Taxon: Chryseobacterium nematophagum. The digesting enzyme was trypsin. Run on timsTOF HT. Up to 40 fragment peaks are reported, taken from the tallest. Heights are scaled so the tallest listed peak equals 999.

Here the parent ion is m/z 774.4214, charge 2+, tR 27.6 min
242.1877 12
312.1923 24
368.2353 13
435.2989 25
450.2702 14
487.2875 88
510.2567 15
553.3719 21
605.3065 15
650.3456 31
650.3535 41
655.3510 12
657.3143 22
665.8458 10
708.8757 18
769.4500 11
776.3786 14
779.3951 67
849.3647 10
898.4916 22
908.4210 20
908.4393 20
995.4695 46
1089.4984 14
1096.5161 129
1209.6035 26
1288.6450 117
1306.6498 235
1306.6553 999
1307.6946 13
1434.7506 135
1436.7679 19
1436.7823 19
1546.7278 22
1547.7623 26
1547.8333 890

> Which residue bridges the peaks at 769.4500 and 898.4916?
The gap amounts to 129.0416; the matching residue is glutamate (E) at residue mass 129.0426.

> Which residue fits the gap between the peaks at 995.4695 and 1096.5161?
The two peaks differ by 101.0466; this matches threonine (T), residue mass 101.0477.

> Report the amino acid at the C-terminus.
K, that is, lysine.

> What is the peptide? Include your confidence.
LKPLTSEEYPTAAK
Confidence: very strong

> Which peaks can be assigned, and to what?
242.19 → b2
312.19 → internal PLT
435.30 → b4-NH3
487.29 → y5
553.37 → b5
605.31 → y11(2+)
650.35 → y6
657.31 → internal PLTSEE
665.85 → b12(2+)
708.88 → y13-H2O(2+)
769.45 → b7
779.40 → y7
898.49 → b8
908.44 → y8
995.47 → y9
1096.52 → y10
1209.60 → y11
1288.65 → y12-H2O
1306.65 → y12
1434.75 → y13
1547.83 → precursor

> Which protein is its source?
dTDP-4-dehydrorhamnose reductase (rfbD, A0A3M7LDA4), residues 237 to 250.

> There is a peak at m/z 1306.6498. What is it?
The peak at m/z 1306.6498 belongs to y12, i.e. the last 12 residues (PLTSEEYPTAAK), charge 1+.